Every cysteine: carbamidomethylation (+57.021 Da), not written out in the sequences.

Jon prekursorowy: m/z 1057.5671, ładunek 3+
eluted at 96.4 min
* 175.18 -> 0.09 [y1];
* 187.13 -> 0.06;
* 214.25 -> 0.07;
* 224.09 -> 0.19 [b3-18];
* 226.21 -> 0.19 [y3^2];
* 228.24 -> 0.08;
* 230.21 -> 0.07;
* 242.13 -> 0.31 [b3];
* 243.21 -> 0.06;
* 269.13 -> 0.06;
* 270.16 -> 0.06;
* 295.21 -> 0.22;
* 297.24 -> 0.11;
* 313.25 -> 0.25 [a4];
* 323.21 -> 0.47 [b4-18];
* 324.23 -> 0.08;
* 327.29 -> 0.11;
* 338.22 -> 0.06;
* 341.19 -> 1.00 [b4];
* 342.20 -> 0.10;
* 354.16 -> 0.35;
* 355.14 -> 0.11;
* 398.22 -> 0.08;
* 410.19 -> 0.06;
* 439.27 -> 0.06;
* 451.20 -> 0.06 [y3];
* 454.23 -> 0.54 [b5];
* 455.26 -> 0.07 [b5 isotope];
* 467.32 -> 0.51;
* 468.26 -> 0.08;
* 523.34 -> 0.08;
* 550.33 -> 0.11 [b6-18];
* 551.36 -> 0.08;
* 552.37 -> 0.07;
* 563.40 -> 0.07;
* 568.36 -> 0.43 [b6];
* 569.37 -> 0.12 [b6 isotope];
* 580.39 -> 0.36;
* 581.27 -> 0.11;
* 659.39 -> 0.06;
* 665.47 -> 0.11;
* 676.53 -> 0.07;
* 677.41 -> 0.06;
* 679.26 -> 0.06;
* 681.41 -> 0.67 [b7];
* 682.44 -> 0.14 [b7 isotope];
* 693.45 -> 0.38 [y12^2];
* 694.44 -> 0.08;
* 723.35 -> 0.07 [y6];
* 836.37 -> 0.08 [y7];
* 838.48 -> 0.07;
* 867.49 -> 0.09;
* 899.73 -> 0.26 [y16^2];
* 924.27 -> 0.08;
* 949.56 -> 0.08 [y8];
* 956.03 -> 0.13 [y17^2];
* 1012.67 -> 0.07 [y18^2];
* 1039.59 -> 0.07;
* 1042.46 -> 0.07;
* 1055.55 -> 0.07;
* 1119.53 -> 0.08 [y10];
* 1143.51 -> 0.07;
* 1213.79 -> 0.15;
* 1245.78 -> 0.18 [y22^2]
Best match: [Delta:H(2)C(2)]-GGTVLNIPQQLILPDTVHEGIIINSAEM[Oxidation]R [90%]
Modifications: an acetaldehyde adduct on the N-terminus and oxidation on M28; Error: -0.3 ppm; Explained intensity: 58%; Bonds covered: 15 of 28; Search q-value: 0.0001; Order not fixed by the main ion series: G1-T3, P8-L11, P14-V17, H18-E19, G20-I21, N24-A26, E27-M28

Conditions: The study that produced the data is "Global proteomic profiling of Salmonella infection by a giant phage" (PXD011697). Experimental condition: organism: Salmonella enterica serovar Typhimurium; material: cells; medium: M9CA medium with glucose. Proteins were subjected to digestion with trypsin. Spectra were acquired on Orbitrap Fusion Lumos. The fragment scans are low resolution (about ±0.5 m/z).